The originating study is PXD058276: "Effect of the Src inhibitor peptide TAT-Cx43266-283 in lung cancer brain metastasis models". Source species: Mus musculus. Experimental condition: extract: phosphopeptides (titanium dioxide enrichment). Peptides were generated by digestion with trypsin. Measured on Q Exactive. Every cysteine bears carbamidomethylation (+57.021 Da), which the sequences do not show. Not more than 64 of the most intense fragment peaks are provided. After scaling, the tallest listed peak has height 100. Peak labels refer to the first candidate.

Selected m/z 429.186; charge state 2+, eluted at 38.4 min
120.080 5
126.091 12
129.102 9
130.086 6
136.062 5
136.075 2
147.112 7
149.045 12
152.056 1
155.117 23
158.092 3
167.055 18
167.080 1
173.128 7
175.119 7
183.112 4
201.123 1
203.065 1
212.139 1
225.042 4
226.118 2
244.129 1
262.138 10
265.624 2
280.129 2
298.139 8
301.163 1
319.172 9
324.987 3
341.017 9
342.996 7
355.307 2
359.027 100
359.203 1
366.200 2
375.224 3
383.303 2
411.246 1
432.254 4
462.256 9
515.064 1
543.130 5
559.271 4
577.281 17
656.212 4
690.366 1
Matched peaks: 147.112 -> y1 +K | 262.138 -> y2 +D | 375.224 -> y3 +L | 462.256 -> y4 +S | 577.281 -> y5 +D | 690.366 -> y6 +L | 129.102 -> y1-H2O | 130.086 -> y1-NH3 | 244.129 -> y2-H2O | 559.271 -> y5-H2O | 183.112 -> b2-H3PO4 | 298.139 -> b3-H3PO4
First choice: S[+79.9663]LDSLDK
Estimated probability: 0.50
Other candidates: S[+79.9663]LDSIDK, 0.50
These differ only by I and L, which have the same mass.
Observed mass: 856.357 Da